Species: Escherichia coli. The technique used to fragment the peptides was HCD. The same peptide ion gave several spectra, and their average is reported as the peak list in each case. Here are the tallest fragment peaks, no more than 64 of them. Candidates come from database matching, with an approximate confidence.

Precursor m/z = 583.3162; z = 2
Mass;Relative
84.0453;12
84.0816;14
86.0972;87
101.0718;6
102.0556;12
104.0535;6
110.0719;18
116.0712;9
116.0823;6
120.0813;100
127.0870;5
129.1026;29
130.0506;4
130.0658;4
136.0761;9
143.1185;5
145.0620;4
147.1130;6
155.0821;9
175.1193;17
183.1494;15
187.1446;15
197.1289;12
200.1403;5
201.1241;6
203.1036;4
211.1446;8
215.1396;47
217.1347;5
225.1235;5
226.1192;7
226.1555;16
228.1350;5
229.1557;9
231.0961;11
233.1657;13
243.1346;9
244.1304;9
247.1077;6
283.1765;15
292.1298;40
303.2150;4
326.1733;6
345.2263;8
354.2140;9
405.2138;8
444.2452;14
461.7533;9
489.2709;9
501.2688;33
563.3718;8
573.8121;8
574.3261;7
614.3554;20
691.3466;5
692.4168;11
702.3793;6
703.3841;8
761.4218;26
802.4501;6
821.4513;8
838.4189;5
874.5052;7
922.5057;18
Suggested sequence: SGFIFIGPKAE
Estimated probability: 0.99
Other candidates: n/a
Intensity explained: 51%; Taxon: Escherichia coli; Residues whose order the peaks leave open: S1-G2, P8-E11
Matched peaks: {"imm F": 120.0813, "imm L/I": 86.0972, "b3": 292.1298, "y5": 501.2688, "y7": 761.4218, "y6": 614.3554, "int. PK": 226.1555, "int. GPK": 283.1765, "y4": 444.2452, "imm K-NH3": 84.0816, "imm E-H2O": 84.0453, "imm E": 102.0556, "int. GPKA": 354.2140, "int. GP": 155.0821, "b4": 405.2138, "y8": 874.5052, "int. KA": 200.1403, "int. GP-CO": 127.0870, "y1-H2O": 130.0506, "b2": 145.0620}